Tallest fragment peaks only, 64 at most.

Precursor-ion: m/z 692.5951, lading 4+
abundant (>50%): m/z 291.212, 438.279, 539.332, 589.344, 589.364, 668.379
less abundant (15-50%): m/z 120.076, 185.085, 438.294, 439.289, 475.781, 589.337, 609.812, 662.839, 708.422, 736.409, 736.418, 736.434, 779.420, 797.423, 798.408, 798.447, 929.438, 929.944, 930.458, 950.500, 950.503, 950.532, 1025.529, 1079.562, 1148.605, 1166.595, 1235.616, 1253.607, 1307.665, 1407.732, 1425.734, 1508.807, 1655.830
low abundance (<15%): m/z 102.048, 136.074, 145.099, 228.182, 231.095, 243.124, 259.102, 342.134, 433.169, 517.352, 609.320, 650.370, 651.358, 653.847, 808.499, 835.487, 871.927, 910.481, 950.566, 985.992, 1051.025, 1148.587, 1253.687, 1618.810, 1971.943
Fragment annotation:
291.212  y1
438.279  y2
539.332  y3
668.379  y4
797.423  y5
1025.529  y7
589.364  b3
736.418  b4
835.487  b5
950.532  b6
1079.562  b7
1166.595  b8
1253.607  b9
662.839  b10++
1425.734  b11
1655.830  b13
871.927  b14++
929.438  b15++
985.992  b16++
650.370  y4-H2O
651.358  y4-NH3
779.420  y5-H2O
1148.587  b8-H2O
1235.616  b9-H2O
1307.665  b10-NH3
1407.732  b11-H2O
929.944  b15++ isotope
Match: (itraq4)-K(itraq4)GDFVDESSATTESDIEETFK(itraq4)
Probability correct: 50%
Other candidates: (itraq4)-K(itraq4)GDFVDESSATTESDLEETFK(itraq4), 50%
Mass alone cannot separate the I and L versions.
Observed mass: 2766.351 Da

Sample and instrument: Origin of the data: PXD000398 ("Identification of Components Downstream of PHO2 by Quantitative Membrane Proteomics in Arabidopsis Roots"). Material from Arabidopsis thaliana was analysed. Experimental condition: material: root; fraction: SCX fraction 48. Cleavage enzyme: trypsin. Instrument: TripleTOF 5600.